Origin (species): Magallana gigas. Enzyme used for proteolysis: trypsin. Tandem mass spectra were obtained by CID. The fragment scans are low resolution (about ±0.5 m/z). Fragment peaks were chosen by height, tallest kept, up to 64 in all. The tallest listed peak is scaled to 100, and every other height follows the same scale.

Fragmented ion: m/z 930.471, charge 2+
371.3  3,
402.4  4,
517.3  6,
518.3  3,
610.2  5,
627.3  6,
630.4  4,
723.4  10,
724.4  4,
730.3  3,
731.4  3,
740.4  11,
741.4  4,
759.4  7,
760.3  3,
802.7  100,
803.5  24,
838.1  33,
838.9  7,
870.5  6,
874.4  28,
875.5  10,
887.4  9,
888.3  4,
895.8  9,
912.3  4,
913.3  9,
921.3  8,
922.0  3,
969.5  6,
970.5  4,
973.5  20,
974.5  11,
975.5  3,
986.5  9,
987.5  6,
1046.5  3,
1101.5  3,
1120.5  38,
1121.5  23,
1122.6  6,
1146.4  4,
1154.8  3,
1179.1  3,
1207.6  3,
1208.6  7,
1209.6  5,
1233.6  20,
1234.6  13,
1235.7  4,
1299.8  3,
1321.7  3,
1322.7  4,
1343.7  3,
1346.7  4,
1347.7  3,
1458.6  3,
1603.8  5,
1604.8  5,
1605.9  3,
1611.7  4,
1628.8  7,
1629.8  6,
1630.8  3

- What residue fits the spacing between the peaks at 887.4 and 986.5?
  They sit 99.1 apart, and that matches valine (V) (residue mass 99.1).

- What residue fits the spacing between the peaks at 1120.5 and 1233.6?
  The interval measures 113.1 and matches leucine or isoleucine (L/I), residue mass 113.1.

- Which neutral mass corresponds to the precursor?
  Taking the proton mass 1.00728 off the m/z and then multiplying by 2 gives 1858.927 Da.

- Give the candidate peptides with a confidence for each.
  ANAPC(+57.02)ILFVDEIDAVGR, secure, 99%

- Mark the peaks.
  y4: 402.4
y5: 517.3
b6-NH3: 610.2
b6: 627.3
y6: 630.4
b7-NH3: 723.4
b7-NH3 M+1: 724.4
b7: 740.4
y7: 759.4
y7 M+1: 760.3
y14++: 802.7
y15++: 838.1
b8-NH3: 870.5
y8: 874.4
y8 M+1: 875.5
b8: 887.4
b8 M+1: 888.3
precursor-H2O++: 921.3
b9-NH3: 969.5
b9-NH3 M+1: 970.5
y9: 973.5
y9 M+1: 974.5
b9: 986.5
b9 M+1: 987.5
b10: 1101.5
y10: 1120.5
y10 M+1: 1121.5
y11: 1233.6
y11 M+1: 1234.6
b12: 1343.7
y12: 1346.7
y12 M+1: 1347.7
b13: 1458.6
y14: 1603.8
y14 M+1: 1604.8
b15-NH3: 1611.7
b15: 1628.8
b15 M+1: 1629.8

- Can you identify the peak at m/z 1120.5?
  The peak at m/z 1120.5 is y10: the last 10 residues (FVDEIDAVGR), charge 1+.

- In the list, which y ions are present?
  y4, y5, y6, y7, y8, y9, y10, y11, y12, y14 and y15.

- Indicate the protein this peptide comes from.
  AFG3-like protein 2 (CGI_10019392, K1PNC7), residues 415 to 431 (shared; other genes: 3).